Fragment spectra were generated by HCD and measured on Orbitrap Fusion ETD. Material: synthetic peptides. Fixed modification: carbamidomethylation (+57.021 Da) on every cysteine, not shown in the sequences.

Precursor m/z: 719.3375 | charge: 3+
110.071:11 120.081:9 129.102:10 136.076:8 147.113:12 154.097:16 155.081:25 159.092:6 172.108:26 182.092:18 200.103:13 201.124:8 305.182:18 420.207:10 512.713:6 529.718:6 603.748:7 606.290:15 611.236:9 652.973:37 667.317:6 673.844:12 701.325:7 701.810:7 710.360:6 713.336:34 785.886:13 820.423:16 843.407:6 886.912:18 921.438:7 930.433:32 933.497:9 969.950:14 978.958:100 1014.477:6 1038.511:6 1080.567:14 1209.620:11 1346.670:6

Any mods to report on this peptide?
No, none.

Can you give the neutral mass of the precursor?
By the relation M = (m/z − 1.00728) × 3, M is 2154.991 Da.

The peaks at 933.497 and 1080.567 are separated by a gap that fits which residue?
A difference of 147.070 is observed; it matches phenylalanine (F), residue mass 147.068.

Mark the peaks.
y1 (147.113), y3 (305.182), y4 (420.207), y5 (606.290), y7 (820.423), y8 (933.497), y9 (1080.567), y10 (1209.620), y11 (1346.670), y11++ (673.844), y13++ (785.886), y14++ (843.407), y15++ (886.912), y16++ (930.433), y17++ (978.958), y17+++ (652.973), y18++ (1014.477), b2 (200.103), b17++ (969.950), y1-H2O (129.102), y2-NH3 (201.124), y16-H2O++ (921.438), b2-H2O (182.092), b10-H2O++ (529.718), b11-NH3++ (603.748), a2 (172.108), prec-H2O+++ (713.336), int. PSSDSH (611.236), imm. H (110.071), imm. F (120.081), imm. W (159.092)

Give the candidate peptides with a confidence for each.
#1 QAPSSDSHHEFLTLWDSAK [near certain, 99%]